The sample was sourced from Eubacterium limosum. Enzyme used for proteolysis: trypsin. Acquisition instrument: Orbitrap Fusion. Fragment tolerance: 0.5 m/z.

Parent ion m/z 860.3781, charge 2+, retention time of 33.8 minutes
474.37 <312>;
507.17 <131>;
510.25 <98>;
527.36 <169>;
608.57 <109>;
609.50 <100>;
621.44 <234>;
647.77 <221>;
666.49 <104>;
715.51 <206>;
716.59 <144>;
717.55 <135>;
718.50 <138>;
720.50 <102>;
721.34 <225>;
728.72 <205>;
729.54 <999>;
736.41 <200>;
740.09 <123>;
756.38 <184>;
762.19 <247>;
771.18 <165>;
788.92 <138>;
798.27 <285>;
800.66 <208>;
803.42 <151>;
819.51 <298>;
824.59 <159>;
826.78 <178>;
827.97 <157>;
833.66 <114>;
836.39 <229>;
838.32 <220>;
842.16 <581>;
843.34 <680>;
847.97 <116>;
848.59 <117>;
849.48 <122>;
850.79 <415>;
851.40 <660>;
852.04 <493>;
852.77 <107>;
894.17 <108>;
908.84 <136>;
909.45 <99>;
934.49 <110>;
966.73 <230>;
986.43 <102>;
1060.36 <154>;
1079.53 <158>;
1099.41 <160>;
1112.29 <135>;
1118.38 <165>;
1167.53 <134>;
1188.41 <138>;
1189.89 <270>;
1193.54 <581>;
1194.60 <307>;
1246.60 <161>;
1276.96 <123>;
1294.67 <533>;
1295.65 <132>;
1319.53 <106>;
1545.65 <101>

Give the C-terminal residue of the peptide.
Residue: arginine (R).

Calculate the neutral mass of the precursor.
It comes to 1718.742 Da, via (m/z − 1.00728) × 2.

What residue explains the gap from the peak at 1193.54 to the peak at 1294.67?
Gap 101.13: threonine (T), residue mass 101.05.

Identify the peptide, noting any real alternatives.
- DFYTDNDLDFDLAR - 0.99

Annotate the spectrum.
474.37 y4 | 621.44 y5 | 736.41 y6 | 849.48 y7 | 1193.54 y10 | 1294.67 y11 | 729.54 y12^2+ | 527.36 b4 | 756.38 b6 | 1099.41 b9 | 1246.60 b10 | 1545.65 b13 | 851.40 parent-18^2+ | 1194.60 y10 isotope | 1295.65 y11 isotope